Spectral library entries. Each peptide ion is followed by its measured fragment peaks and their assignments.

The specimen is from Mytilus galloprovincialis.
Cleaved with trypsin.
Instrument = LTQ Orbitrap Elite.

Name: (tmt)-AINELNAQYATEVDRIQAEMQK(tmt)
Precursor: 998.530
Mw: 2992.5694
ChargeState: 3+
peaks:
  1805.653: 60
  1754.851: 69
  1731.888: 61
  1731.419: 64
  1429.774: 49  # y10-NH3
  1421.228: 60
  1418.725: 55
  1414.221: 56
  1401.719: 52  # b11-NH3
  1382.162: 48
  1319.703: 48
  1318.664: 52
  1312.326: 51
  1302.194: 54
  1290.676: 66
  1246.665: 100  # b9
  1232.699: 83  # y8
  1215.670: 49  # y8-NH3
  1169.495: 49
  1164.867: 43
  1120.025: 50
  1084.590: 92
  1083.604: 149  # b8
  1078.568: 46
  1076.592: 99  # y7
  1075.573: 120
  1062.421: 51
  1048.988: 57
  963.512: 239  # y6
  955.542: 256  # b7
  946.490: 68  # y6-NH3
  927.550: 55  # a7
  884.503: 252  # b6
  856.511: 64  # a6
  835.458: 109  # y5
  801.418: 43
  792.378: 46
  770.461: 176  # b5
  764.418: 79  # y4
  719.707: 43
  657.378: 397  # b4
  635.375: 99  # y3
  629.385: 162  # a4
  528.335: 122  # b3
  504.336: 53  # y2
  414.291: 159  # b2
  386.297: 109  # a2
  376.275: 156  # y1
  357.178: 44  # internal INE
  349.308: 47
  301.208: 337  # b1
  273.212: 174  # a1
  261.269: 1000
  259.262: 77
  257.255: 784
  255.249: 71
  253.242: 732
  251.248: 780
  230.170: 719  # cleaved tag
  228.135: 58
  188.160: 45
  136.076: 81  # Y immonium
  110.072: 63
  101.071: 47  # Q immonium
Confidence in the match: almost certain

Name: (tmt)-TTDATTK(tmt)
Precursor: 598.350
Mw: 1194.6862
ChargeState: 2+
peaks:
  1198.669: 41
  1195.148: 51
  1179.167: 40
  1146.330: 36
  1040.571: 629
  1038.566: 481
  1037.568: 226
  1029.561: 34
  1023.549: 83
  1020.771: 41
  1020.543: 87
  995.542: 62
  991.267: 37
  967.546: 36
  966.527: 123
  941.421: 35
  918.216: 31
  893.559: 32
  871.240: 30
  865.482: 160  # y6
  820.422: 85  # b6
  803.410: 31
  798.490: 29
  792.428: 40  # a6
  764.429: 82  # y5
  719.378: 121  # b5
  649.408: 201  # y4
  623.160: 36
  618.327: 84  # b4
  605.384: 26
  578.373: 93  # y3
  547.292: 329  # b3
  532.300: 24
  530.095: 28
  519.336: 26
  477.323: 112  # y2
  473.951: 30
  435.876: 26
  404.269: 26  # a2
  376.276: 94  # y1
  364.339: 23
  331.218: 87  # b1
  326.216: 25
  303.222: 76  # a1
  287.192: 44
  261.268: 920
  259.274: 433
  257.267: 47
  257.255: 712
  255.260: 941
  255.248: 50
  253.254: 72
  253.241: 956
  251.247: 1000
  244.977: 21
  230.170: 488  # cleaved tag
  229.167: 22
  188.159: 38
  186.151: 21
  183.028: 21
  176.159: 38
  155.126: 23
  132.141: 33
  117.693: 21
Confidence in the match: almost certain

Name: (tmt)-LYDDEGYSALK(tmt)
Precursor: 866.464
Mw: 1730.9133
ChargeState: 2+
peaks:
  1672.644: 42
  1577.781: 163
  1576.804: 25
  1574.798: 532
  1573.782: 120
  1559.770: 46
  1556.765: 37
  1538.774: 38
  1519.996: 34
  1391.881: 35
  1389.660: 93  # y10
  1370.519: 32
  1366.552: 31
  1356.635: 80  # b10
  1243.551: 79  # b9
  1226.590: 65
  1215.568: 32  # a9
  1212.177: 41
  1172.521: 217  # b8
  1154.513: 52  # b8-H2O
  1150.526: 32
  1144.521: 50
  1111.583: 53  # y8
  1085.502: 148  # b7
  1058.494: 29
  1057.504: 147  # a7
  996.552: 107  # y7
  922.434: 153  # b6
  895.559: 27
  837.419: 67
  820.435: 39
  798.162: 27
  768.136: 34
  736.370: 307  # b4
  699.420: 30
  680.750: 23
  647.428: 140  # y4
  621.344: 184  # b3
  560.398: 104  # y3
  517.288: 26
  507.965: 23
  506.318: 94  # b2
  489.360: 89  # y2
  458.748: 30
  409.224: 27
  376.275: 217  # y1
  349.305: 75
  343.253: 221  # b1
  315.259: 155  # a1
  261.268: 894
  259.261: 53
  257.254: 853
  255.247: 41
  253.254: 72
  253.242: 834
  251.247: 1000
  230.170: 807  # cleaved tag
  208.444: 23
  188.159: 49
  186.153: 39
  176.159: 38
  173.149: 32
  136.075: 67  # Y immonium
  132.141: 27
Confidence in the match: almost certain

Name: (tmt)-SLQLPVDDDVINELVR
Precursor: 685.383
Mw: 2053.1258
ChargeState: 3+
peaks:
  1526.040: 105
  1493.438: 108
  1453.915: 106
  1410.966: 103
  1384.717: 97
  1287.661: 111
  1269.626: 101  # y11-NH3
  1236.152: 198
  1221.579: 106
  1219.880: 101
  1213.634: 117
  1187.587: 196  # y10
  1130.776: 94
  1072.553: 163  # y9
  966.438: 100
  958.153: 87
  957.531: 155  # y8
  930.176: 80
  917.658: 84
  881.710: 75
  842.511: 141  # y7
  794.338: 87
  743.441: 265  # y6
  671.428: 691  # b4
  630.356: 89  # y5
  594.681: 70
  590.484: 76
  558.344: 1000  # b3
  542.209: 66  # internal PVDDD
  522.204: 66
  521.762: 81
  478.864: 62
  470.375: 60
  447.313: 73
  430.286: 171  # b2
  357.177: 114  # internal INE
  334.598: 69
  319.449: 56
  317.202: 65  # b1
  312.155: 117  # internal PVD
  310.618: 65
  240.990: 54
  224.254: 53
  206.226: 54
  202.635: 51
  197.128: 70  # internal PV
  175.119: 101  # y1
  169.134: 105  # internal PV-CO
  164.049: 51
  158.137: 43
  156.255: 49
  155.579: 54
  145.881: 61
  141.664: 50
  139.348: 45
  137.437: 45
  136.696: 48
  120.247: 46
  114.309: 46
  108.719: 42
Confidence in the match: almost certain